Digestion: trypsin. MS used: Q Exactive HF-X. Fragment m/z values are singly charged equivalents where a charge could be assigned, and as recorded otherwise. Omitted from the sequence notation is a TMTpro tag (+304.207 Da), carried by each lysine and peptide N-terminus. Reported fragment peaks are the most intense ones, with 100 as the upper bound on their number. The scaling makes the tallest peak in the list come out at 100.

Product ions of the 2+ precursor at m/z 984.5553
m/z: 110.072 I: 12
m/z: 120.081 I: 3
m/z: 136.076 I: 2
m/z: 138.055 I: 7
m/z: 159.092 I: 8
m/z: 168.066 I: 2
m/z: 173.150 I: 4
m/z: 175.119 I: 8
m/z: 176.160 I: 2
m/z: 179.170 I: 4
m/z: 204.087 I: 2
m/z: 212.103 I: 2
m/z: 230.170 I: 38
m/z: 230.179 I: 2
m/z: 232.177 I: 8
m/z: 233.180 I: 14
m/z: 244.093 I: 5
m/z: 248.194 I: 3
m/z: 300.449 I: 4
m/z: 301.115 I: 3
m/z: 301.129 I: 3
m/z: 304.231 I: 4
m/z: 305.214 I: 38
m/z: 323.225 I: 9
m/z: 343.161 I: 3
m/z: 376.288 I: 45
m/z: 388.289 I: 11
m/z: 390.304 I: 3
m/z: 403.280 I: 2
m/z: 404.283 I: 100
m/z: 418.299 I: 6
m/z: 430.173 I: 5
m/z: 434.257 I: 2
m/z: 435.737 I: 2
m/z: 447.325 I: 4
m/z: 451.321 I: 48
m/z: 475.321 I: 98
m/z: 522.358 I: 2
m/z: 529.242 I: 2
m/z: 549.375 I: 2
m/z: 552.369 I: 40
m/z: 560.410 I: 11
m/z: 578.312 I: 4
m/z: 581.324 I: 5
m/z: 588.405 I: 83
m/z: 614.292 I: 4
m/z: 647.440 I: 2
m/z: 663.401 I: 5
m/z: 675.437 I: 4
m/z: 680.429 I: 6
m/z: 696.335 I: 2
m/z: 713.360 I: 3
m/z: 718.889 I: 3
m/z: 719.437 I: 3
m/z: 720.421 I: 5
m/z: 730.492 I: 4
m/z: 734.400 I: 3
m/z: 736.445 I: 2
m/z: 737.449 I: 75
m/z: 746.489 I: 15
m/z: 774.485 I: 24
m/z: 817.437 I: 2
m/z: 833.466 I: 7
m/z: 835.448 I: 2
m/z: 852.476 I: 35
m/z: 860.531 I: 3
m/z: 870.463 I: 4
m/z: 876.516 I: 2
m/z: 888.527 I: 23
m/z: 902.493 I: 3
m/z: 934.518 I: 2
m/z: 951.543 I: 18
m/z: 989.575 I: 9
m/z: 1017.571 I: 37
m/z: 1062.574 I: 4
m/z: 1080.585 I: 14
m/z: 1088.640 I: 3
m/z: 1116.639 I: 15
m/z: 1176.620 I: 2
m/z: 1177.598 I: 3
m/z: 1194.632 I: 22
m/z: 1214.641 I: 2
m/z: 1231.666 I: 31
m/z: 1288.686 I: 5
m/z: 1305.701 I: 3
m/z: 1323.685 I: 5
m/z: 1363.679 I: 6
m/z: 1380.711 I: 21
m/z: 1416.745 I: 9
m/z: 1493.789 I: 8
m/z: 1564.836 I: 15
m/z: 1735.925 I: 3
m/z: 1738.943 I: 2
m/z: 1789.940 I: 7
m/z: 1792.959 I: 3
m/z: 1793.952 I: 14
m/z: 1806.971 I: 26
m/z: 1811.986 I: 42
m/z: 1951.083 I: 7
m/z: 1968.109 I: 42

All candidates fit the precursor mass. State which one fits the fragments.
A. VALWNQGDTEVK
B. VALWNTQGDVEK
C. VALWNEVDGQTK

C, namely VALWNEVDGQTK.

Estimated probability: 99%
What each peak is: 404.283 b1+, 475.321 b2+, 588.405 b3+, 737.449 y4+, 451.321 y1+, 376.288 a1+, 1968.109 parent+, 552.369 y2+, 305.214 cleaved tag, 1017.571 b6+, 852.476 y5+, 1231.666 b8+, 774.485 b4+, 888.527 b5+, 1194.632 y8+, 1380.711 y9+, 951.543 y6+, 1564.836 y11+, 1116.639 b7+, 746.489 a4+, 1080.585 y7+, 560.410 a3+, 1416.745 b10+, 989.575 a6+, 1493.789 y10+, 159.092 imm. W, 680.429 y3+, 1363.679 y9-NH3+, 663.401 y3-NH3+, 720.421 y4-NH3+, 430.173 int(WNE), 244.093 int(NE), 1288.686 b9+, 447.325 a2+, 1062.574 y7-H2O+, 343.161 int(NEV), 301.129 int(WN), 860.531 a5+, 301.115 int(DGQ), 1177.598 y8-NH3+, 1088.640 a7+, 719.437 y4-H2O+, 1214.641 b8-NH3+, 934.518 y6-NH3+, 835.448 y5-NH3+, 529.242 int(WNEV), 1176.620 y8-H2O+